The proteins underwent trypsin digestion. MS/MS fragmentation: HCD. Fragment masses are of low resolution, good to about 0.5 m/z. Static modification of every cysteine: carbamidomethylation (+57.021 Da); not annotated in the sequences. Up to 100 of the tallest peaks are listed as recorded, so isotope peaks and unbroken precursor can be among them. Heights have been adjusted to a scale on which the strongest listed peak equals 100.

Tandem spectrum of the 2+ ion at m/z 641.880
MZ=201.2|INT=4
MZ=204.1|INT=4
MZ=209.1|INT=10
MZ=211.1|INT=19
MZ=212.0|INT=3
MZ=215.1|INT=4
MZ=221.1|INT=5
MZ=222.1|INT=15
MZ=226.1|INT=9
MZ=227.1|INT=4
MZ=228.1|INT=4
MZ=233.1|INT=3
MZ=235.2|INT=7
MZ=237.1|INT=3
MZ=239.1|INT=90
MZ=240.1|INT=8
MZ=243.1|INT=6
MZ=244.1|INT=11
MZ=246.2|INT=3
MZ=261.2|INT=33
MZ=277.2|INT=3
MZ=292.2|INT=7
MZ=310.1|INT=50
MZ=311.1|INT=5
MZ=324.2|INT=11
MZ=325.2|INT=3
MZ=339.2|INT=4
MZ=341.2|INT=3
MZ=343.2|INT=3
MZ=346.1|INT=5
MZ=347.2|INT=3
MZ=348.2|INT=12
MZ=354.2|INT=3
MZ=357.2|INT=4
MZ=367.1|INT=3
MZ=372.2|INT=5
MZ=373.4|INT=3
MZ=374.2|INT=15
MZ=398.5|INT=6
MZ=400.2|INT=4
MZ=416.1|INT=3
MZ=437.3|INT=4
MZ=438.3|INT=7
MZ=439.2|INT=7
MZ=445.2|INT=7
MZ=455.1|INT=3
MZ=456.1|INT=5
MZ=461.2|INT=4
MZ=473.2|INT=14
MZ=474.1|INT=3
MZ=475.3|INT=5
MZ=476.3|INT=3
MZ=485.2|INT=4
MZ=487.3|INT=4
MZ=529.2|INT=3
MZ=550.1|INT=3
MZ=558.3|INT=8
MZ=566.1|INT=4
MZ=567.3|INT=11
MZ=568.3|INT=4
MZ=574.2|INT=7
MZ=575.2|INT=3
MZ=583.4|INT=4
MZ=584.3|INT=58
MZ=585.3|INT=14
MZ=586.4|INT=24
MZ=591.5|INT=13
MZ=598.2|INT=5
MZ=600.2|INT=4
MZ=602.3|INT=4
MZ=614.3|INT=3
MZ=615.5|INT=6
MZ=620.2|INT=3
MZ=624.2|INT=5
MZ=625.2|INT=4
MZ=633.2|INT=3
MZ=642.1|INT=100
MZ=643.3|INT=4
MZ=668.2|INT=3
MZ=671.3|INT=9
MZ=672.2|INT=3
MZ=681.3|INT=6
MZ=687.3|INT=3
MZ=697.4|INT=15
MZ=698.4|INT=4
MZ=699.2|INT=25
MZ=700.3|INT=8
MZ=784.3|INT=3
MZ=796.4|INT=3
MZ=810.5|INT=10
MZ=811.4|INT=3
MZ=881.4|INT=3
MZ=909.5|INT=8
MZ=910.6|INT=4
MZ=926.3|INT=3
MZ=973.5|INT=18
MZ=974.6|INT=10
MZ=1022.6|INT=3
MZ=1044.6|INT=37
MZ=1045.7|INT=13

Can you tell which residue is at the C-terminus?
Residue: lysine (K).

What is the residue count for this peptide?
Peptide length = 11 residues.

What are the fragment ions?
261.2: y2 | 374.2: y3 | 487.3: y4 | 584.3: y5 | 697.4: y6 | 810.5: y7 | 973.5: y8 | 1044.6: y9 | 591.5: y10++ | 239.1: b2 | 310.1: b3 | 473.2: b4 | 586.4: b5 | 699.2: b6 | 796.4: b7 | 909.5: b8 | 1022.6: b9 | 243.1: y2-H2O | 244.1: y2-NH3 | 357.2: y3-NH3 | 567.3: y5-NH3 | 221.1: b2-H2O | 292.2: b3-H2O | 681.3: b6-H2O | 211.1: a2 | 445.2: a4 | 558.3: a5 | 474.1: b4 isotope | 585.3: y5 isotope | 698.4: y6 isotope | 700.3: b6 isotope | 811.4: y7 isotope | 910.6: b8 isotope | 974.6: y8 isotope | 1045.7: y9 isotope

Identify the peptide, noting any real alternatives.
THAYLLPLLNK 99%

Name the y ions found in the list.
y2, y3, y4, y5, y6, y7, y8, y9 and y10.